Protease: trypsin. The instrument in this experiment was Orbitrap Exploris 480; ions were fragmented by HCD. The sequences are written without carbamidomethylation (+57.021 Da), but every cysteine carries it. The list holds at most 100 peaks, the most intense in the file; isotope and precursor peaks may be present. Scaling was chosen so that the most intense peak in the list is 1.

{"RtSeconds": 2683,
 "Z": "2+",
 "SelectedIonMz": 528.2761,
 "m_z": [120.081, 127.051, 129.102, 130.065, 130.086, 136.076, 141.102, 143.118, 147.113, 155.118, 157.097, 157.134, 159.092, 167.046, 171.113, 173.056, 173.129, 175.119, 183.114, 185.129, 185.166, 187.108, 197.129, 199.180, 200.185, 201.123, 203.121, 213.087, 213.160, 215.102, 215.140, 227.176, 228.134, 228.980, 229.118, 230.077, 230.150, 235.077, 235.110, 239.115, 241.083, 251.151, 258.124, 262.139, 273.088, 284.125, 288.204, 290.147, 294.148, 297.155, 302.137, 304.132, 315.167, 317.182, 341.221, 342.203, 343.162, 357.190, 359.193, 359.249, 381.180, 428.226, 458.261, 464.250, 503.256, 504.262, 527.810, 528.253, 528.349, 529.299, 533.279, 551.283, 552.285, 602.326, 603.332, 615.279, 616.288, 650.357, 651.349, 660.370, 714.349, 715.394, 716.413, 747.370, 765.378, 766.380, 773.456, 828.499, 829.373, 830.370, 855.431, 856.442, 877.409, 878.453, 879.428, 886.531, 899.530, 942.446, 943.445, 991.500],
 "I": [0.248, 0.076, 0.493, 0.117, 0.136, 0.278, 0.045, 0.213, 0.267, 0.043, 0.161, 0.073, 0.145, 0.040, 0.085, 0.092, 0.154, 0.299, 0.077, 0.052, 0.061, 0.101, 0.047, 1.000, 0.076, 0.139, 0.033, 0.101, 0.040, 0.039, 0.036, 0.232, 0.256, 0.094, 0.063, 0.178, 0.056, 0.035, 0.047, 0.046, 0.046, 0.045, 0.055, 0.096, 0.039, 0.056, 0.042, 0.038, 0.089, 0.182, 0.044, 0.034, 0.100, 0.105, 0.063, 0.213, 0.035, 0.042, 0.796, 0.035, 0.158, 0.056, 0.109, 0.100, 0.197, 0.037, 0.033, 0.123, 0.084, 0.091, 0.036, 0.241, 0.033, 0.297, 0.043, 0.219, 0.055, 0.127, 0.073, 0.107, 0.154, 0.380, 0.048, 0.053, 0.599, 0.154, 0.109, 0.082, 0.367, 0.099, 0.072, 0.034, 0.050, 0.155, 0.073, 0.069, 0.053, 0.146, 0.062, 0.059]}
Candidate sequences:
1. LLDVSFSM[+15.9949]K (confident)
PTMs: oxidation on M8
Precursor mass error: +0.7 ppm
Explained intensity: 39%
Backbone bonds with an ion: 6 of 8
Observed mass: 1054.538 Da
Order taken from the database: S5-F6
Fragment ions: imm. F (120.081), y1-H2O (129.102), y1-NH3 (130.086), y1 (147.113), a2 (199.180), a2 iso1 (200.185), b2 (227.176), y2-CH4SO (230.150), y2 (294.148), y3-CH4SO (317.182), b3 (342.203), y3 (381.180), y4-CH4SO (464.250), y5-CH4SO (551.283), y5-CH4SO iso1 (552.285), y5 (615.279), y5 iso1 (616.288), y6 (714.349), y7-CH4SO (765.378), y7-CH4SO iso1 (766.380), y7 (829.373), y7 iso1 (830.370)